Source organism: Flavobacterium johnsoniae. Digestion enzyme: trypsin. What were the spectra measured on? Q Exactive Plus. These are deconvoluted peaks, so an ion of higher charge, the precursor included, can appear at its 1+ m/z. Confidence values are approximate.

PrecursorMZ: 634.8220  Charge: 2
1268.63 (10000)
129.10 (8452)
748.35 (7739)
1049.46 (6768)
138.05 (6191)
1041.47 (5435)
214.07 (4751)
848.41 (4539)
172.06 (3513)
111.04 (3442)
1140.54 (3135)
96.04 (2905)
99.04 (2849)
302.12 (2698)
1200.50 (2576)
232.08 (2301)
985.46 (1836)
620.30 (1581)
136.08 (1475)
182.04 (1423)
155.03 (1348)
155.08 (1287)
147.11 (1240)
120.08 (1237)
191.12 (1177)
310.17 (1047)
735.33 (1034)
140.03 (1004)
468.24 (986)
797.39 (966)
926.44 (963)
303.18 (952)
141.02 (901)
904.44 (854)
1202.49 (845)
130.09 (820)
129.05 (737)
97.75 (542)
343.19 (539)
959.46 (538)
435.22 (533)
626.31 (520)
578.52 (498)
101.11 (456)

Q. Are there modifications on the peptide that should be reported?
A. No, there is none to report.

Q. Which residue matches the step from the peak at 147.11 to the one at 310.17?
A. The match is tyrosine (Y): gap 163.06, residue mass 163.06.

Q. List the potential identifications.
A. KVDESIESAYK [99%]

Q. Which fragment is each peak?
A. 101.11 a(1); 129.10 y(1)-H2O; 130.09 y(1)-NH3; 136.08 immonium Y; 147.11 y(1); 310.17 y(2); 343.19 b(3); 468.24 y(4); 626.31 precursor-NH3^2+; 926.44 y(8); 959.46 b(9); 1041.47 y(9); 1140.54 y(10); 1268.63 precursor

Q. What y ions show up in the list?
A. y1, y2, y4, y8, y9 and y10.

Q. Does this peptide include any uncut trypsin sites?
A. 1 missed, following K1.